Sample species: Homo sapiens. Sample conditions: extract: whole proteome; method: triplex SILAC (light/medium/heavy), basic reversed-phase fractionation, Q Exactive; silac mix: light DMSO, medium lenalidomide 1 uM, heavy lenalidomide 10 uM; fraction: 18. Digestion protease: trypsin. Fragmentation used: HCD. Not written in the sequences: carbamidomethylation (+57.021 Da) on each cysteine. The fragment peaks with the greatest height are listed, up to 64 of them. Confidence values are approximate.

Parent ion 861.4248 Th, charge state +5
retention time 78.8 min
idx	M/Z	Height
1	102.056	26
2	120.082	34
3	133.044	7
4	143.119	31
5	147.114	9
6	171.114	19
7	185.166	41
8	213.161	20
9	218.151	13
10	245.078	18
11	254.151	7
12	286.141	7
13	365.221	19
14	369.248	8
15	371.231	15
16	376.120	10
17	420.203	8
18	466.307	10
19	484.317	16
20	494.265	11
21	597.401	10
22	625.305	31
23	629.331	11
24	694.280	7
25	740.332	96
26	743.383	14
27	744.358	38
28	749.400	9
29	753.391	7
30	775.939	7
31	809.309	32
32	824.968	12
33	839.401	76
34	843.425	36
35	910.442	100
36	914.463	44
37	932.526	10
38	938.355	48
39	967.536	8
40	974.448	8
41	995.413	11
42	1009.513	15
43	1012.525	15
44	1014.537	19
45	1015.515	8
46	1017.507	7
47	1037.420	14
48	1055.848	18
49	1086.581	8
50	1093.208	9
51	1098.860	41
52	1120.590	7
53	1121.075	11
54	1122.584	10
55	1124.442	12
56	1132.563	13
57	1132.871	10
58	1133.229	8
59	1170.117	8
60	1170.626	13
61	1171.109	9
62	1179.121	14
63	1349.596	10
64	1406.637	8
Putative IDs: {"VIGTLLGTVDKHSVEVTNCFSVPHNESEDEVAVDMEFAK": 0.99}
Molecular formula: C186H292N48O65S2 | Precursor error: +9.6 ppm | Matched intensity: 66% | Cleavages seen: 20 of 38 | From protein: Eukaryotic translation initiation factor 3 subunit F (EIF3F, O00303) | Stretches of unproven order: V1-I2, G3-T4, G7-V16, T17-N18, F20-S21, P23-E28
Fragment annotation:
- y1, 147.114
- y2, 218.151
- y3, 365.221
- y4, 494.265
- y5, 625.305
- y6, 740.332
- y7, 839.401
- y7²⁺, 420.203
- y8, 910.442
- y9, 1009.513
- b2, 213.161
- b4, 371.231
- b5, 484.317
- b6, 597.401
- b16²⁺, 824.968
- b18²⁺, 932.526
- b19²⁺, 1012.525
- b21³⁺, 753.391
- b22²⁺, 1179.121
- b28³⁺, 1017.507
- b29³⁺, 1055.848
- b30³⁺, 1098.860
- b5-H2O, 466.307
- b21-H2O²⁺, 1120.590
- b21-NH3²⁺, 1121.075
- b22-H2O²⁺, 1170.117
- a2, 185.166
- internal-IG-CO, 143.119
- internal-IG, 171.114
- internal-ED, 245.078
- internal-AVD, 286.141
- internal-DME, 376.120
- internal-PHNESE, 694.280
- imm E, 102.056
- imm F, 120.082
- imm C(cam), 133.044
- b22-H2O²⁺ 13C, 1170.626